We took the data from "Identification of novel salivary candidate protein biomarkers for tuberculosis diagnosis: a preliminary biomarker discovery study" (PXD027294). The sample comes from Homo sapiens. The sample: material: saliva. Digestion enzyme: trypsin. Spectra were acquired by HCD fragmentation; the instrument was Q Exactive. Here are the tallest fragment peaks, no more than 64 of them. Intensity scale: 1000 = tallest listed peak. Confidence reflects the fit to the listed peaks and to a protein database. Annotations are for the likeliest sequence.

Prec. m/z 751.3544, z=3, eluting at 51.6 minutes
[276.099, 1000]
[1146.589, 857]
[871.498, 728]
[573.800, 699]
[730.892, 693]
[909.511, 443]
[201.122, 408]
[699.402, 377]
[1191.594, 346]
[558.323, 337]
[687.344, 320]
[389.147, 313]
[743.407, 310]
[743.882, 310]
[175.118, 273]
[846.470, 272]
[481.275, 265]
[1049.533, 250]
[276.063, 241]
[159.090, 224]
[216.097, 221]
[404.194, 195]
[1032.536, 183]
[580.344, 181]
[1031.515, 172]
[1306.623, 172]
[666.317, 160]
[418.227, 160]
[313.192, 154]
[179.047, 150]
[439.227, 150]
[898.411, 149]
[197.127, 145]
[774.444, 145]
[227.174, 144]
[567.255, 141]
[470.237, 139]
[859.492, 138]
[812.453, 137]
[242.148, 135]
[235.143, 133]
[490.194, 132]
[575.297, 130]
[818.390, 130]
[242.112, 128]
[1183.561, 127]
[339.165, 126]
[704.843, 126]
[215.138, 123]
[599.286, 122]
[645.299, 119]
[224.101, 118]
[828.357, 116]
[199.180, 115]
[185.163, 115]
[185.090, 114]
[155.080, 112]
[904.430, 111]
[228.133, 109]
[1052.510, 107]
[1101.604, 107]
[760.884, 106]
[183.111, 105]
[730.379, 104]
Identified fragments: y9 (1049.533), y10 (1146.589), y10++ (573.800), y11 (1306.623), y13++ (760.884), y14++ (818.390), y15++ (898.411), y9-H2O (1031.515), y11-NH3++ (645.299), b6-H2O (439.227), int TGG (216.097), int GGL (228.133), int LC(cam)D (389.147), int C(cam)DLT (490.194)
Best candidate: GATGGLC(cam)DLTC(cam)PPTKVYKPC(cam)G
Probability: 90%
Could also be: none in contention
Molecular formula: C95H154N26O31S3 | Monoisotopic mass: 2251.0435 Da | Precursor mass error: -1.0 ppm | Share of listed intensity explained: 24% | Cleavages seen: 6 of 20 | From protein: Mucin-5B (MUC5B, Q9HC84) | Protein positions: 5349-5369 | Protein's organism: Homo sapiens | Measured neutral mass: 2251.041 Da | Termini: one end was not made by the enzyme | Order not shown by the fragments: G1-L6, L9-T10, P13-G21